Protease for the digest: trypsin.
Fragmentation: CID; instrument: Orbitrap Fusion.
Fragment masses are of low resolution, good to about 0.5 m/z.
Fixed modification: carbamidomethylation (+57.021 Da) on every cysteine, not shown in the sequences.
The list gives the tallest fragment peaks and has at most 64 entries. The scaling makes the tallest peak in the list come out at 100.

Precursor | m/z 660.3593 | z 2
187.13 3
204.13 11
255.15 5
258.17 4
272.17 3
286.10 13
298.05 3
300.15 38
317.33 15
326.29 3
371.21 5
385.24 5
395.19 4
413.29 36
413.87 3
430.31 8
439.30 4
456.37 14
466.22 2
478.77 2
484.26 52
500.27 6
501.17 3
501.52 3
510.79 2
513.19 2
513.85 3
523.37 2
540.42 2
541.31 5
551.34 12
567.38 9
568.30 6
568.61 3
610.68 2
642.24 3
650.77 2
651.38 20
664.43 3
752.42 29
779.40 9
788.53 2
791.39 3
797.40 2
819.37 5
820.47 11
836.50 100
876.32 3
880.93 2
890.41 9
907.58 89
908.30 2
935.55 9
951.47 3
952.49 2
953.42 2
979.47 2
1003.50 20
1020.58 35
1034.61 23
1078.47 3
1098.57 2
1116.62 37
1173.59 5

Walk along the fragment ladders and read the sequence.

The precursor at m/z 660.3593 with charge 2+ has a neutral mass of 1318.704 Da.

y series from the C-terminal end, starting value H2O + H+ (19.018):
y2 204.13: +185.11 = a gap that may be A + N, or G + K/Q (this step gives no order)
y3 317.33: +113.20 = L/I
y4 430.31: +112.98 = L/I
y6 664.43: +234.12 = a gap that may be A + Y, or F + S, or H + P, or M(+15.99) + S (this step gives no order)
y7 779.40: +114.97 = D
y8 836.50: +57.10 = G
y9 907.58: +71.08 = A
y10 1020.58: +113.00 = L/I
From the end of the y ladder to the whole peptide (MH+): 299.13 = a gap that may be L/I + W (this step gives no order)

The b ladder begins at 1.007 (a proton) and is read from the N-terminus:
b(n) 300.15: +299.14 = a gap that may be L/I + W (this step gives no order)
b(n) 413.29: +113.14 = L/I
b(n) 484.26: +70.97 = A
b(n) 541.31: +57.05 = G
b(n) 819.37: +278.06 = a gap that may be D + Y, or F + M, or M + M(+15.99) (this step gives no order)
b(n) 890.41: +71.04 = A
b(n) 1003.50: +113.09 = L/I
b(n) 1116.62: +113.12 = L/I
b(n) 1173.59: +56.97 = G
Last b ion to whole peptide (MH+, less water): 128.11 = K/Q

From b 819.37, y 664.43 and the neutral mass: 163.08 = Y

Partial sequence: (299.14 Da)LAGDYALLG(K/Q). I and L are not distinguished.

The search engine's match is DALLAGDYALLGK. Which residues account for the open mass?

DAL weighs 299.148, for the gap of 299.14.
The peptide's calculated mass is 1318.713 Da.

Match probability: 0.99
Peaks accounted for:
- 204.13: y2
- 272.17: a3
- 300.15: b3
- 317.33: y3
- 385.24: a4
- 395.19: b4-18
- 413.29: b4
- 430.31: y4
- 456.37: a5
- 466.22: b5-18
- 484.26: b5
- 510.79: y10^2
- 523.37: b6-18
- 541.31: b6
- 567.38: y11^2
- 651.38: precursor-18^2
- 664.43: y6
- 779.40: y7
- 791.39: a8
- 819.37: b8
- 836.50: y8
- 890.41: b9
- 907.58: y9
- 1003.50: b10
- 1020.58: y10
- 1098.57: b11-18
- 1116.62: b11
- 1173.59: b12